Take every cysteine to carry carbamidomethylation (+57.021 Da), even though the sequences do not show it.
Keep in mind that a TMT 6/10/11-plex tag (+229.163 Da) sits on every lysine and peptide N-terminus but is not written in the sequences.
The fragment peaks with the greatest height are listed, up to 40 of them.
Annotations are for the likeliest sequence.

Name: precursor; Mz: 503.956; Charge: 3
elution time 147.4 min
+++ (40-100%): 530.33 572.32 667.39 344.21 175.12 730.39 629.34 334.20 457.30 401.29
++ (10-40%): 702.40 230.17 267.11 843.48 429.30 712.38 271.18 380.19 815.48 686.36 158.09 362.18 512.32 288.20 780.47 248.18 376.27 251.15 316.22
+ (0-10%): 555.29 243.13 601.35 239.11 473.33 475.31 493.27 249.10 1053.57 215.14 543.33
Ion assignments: y1 +R 175.12 | y2 +L 288.20 | y3 +L 401.29 | y4 +E 530.33 | y5 +H 667.39 | y5 2+ 334.20 | y6 +L 780.47 | y9 +N[+0.9840]GT 1053.57 | b1 +N 344.21 | b2 +L 457.30 | b3 +N[+0.9840] 572.32 | b4 +G 629.34 | b5 +T 730.39 | b6 +L 843.48 | b8 2+ +HE 555.29 | y1-NH3 158.09 | y2-NH3 271.18 | y4-H2O 512.32 | b5-H2O 712.38 | a1 316.22 | a2 429.30 | a4 601.35 | a5 702.40 | a6 815.48 | TL internal 215.14 | HE-CO internal 239.11 | EL internal 243.13 | HE-H2O internal 249.10 | LH internal 251.15 | HE internal 267.11 | LHE-H2O internal 362.18 | LHE internal 380.19 | LHEL internal 493.27 | cleaved tag 230.17
Peptide: NLN[+0.9840]GTLHELLR
Confidence: 99%
Alternative assignments: -
PTMs: deamidation on N3 | Elemental formula: C63[13C]4H113N18[15N]O20 | Calculated monoisotopic mass: 1508.8514 Da | Measured neutral mass: 1508.846 Da | Residues whose order the peaks leave open: none

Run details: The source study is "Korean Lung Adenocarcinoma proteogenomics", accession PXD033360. The sample is from Homo sapiens. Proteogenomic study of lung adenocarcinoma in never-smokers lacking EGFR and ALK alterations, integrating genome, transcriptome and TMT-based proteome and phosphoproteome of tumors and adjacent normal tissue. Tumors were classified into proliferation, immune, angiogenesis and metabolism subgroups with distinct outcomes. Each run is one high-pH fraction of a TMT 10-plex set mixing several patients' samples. The digesting enzyme was trypsin. Mass spectrometer: Q Exactive. Fragmentation method: HCD.